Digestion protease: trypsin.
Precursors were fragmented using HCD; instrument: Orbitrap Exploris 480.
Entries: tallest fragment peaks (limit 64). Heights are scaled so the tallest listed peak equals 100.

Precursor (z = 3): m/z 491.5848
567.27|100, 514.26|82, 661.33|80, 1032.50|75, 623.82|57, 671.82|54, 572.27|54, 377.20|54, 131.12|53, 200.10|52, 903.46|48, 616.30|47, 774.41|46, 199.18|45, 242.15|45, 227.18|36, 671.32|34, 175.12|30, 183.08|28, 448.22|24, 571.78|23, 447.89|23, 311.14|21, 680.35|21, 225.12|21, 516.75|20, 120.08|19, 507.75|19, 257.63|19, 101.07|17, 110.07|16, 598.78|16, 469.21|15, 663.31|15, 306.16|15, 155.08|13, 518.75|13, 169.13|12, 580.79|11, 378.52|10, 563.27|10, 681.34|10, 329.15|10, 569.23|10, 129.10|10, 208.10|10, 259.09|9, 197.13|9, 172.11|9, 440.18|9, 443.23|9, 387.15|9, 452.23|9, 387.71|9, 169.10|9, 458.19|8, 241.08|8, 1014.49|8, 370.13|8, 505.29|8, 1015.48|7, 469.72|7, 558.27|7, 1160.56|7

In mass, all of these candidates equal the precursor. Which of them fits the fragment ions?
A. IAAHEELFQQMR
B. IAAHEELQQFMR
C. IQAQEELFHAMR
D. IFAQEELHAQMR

The answer is C, IQAQEELFHAMR. Matches among the b and y ions: 2 for A, 2 for B, 16 for C and 2 for D.

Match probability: 0.99
Fragment assignments: {"514.26": "y4", "661.33": "y5", "1032.50": "y8", "671.82": "y11-NH3^2", "572.27": "y9-NH3^2", "377.20": "y3", "200.10": "int QA", "903.46": "y7", "616.30": "y10^2", "774.41": "y6", "242.15": "b2", "671.32": "y11-H2O^2", "175.12": "y1", "571.78": "y9-H2O^2", "311.14": "int AQE-H2O", "225.12": "b2-NH3", "516.75": "y8^2", "120.08": "imm F", "507.75": "y8-H2O^2", "257.63": "y4^2", "101.07": "imm Q", "110.07": "imm H", "306.16": "y2", "580.79": "y9^2", "329.15": "int AQE", "259.09": "int EE", "172.11": "int QA-CO", "443.23": "y7-H2O^2", "387.15": "int QEE", "452.23": "y7^2", "387.71": "y6^2", "458.19": "int AQEE", "241.08": "int EE-H2O", "1014.49": "y8-H2O", "1015.48": "y8-NH3", "1160.56": "y9"}